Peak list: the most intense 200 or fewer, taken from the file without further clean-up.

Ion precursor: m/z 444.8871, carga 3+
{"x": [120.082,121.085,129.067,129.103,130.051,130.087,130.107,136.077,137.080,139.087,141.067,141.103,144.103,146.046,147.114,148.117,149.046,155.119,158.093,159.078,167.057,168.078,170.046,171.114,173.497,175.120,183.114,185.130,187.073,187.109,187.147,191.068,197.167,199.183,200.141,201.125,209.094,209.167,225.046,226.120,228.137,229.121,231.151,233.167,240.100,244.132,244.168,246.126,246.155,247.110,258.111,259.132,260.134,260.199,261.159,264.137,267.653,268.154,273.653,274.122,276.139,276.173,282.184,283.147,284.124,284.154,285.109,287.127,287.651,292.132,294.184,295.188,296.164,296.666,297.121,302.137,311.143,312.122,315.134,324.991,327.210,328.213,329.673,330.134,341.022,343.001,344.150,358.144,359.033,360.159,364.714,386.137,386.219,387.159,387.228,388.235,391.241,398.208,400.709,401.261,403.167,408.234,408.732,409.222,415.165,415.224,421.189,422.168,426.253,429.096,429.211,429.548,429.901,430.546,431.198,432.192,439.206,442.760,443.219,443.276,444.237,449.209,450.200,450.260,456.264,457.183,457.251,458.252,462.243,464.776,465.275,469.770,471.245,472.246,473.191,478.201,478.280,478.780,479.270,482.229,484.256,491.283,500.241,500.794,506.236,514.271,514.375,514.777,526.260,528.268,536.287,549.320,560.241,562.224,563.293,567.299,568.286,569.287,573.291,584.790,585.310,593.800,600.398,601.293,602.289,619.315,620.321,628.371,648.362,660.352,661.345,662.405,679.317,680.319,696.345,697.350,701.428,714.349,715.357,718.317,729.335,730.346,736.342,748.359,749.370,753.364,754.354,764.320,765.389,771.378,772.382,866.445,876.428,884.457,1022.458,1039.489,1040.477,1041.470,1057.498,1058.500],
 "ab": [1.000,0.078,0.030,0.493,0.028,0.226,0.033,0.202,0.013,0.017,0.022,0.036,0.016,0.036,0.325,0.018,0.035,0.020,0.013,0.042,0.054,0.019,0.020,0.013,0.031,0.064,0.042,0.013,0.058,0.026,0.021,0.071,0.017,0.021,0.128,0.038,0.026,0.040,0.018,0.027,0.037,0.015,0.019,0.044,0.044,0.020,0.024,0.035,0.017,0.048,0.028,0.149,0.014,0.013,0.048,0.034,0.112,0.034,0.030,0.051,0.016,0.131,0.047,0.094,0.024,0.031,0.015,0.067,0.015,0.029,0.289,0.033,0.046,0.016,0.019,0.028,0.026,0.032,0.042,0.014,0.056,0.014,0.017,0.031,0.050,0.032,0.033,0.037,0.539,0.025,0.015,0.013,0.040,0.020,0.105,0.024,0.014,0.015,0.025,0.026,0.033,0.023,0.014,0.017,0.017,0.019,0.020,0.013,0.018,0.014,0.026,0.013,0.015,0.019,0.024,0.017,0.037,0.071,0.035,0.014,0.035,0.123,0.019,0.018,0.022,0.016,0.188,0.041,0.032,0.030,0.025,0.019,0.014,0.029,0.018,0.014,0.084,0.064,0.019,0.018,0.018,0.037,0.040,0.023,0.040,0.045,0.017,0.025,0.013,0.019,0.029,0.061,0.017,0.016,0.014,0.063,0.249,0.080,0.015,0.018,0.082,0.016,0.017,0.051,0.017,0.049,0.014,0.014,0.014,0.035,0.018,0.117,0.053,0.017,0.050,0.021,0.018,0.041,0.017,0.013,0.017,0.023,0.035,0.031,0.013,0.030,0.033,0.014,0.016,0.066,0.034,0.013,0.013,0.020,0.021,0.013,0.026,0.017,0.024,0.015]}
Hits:
1) FK(+58.01)DLGEQYFK, 0.55
Measured neutral mass: 1331.639 Da
Fragment ions:
mz,ion
120.082,imm(F)
121.085,imm(F) 13C
129.103,y1-H2O
130.087,y1-NH3
130.107,y1-H2O 13C
136.077,imm(Y)
137.080,imm(Y) 13C
147.114,y1
148.117,y1 13C
159.078,b2-NH3^2+
171.114,int(LG)
187.073,int(GE)
201.125,int(DL-CO)
229.121,int(DL)
240.100,int(EQ-H2O)
258.111,int(EQ)
264.137,int(QY-CO)
276.173,y2-H2O
283.147,int(YF-CO)
284.154,int(YF-CO) 13C
292.132,int(QY)
294.184,y2
295.188,y2 13C
297.121,int(GEQ-H2O)
302.137,int(K(+58.01)D)
311.143,int(YF)
315.134,int(GEQ)
415.224,int(K(+58.01)DL)
431.198,b3-H2O
449.209,b3
457.251,y3
458.252,y3 13C
472.246,int(K(+58.01)DLG)
478.201,int(GEQY)
500.241,y8^2+
567.299,y4-H2O
568.286,y4-NH3
569.287,y4-NH3 13C
584.790,y9-NH3^2+
585.310,y4
601.293,b5-H2O
619.315,b5
620.321,b5 13C
696.345,y5-H2O
697.350,y5-H2O 13C
714.349,y5
715.357,y5 13C
730.346,b6-H2O
748.359,b6
753.364,y6-H2O
754.354,y6-NH3
771.378,y6
772.382,y6 13C
866.445,y7-H2O
876.428,b7
884.457,y7
1022.458,b8-NH3
1039.489,b8

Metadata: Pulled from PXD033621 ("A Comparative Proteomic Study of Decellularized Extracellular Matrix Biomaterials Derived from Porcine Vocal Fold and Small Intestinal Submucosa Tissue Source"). Species sampled: Sus scrofa. Experimental condition: material: small intestinal submucosa; treatment: decellularized (commercial). The proteins underwent trypsin digestion. The measurements were made on Orbitrap Fusion.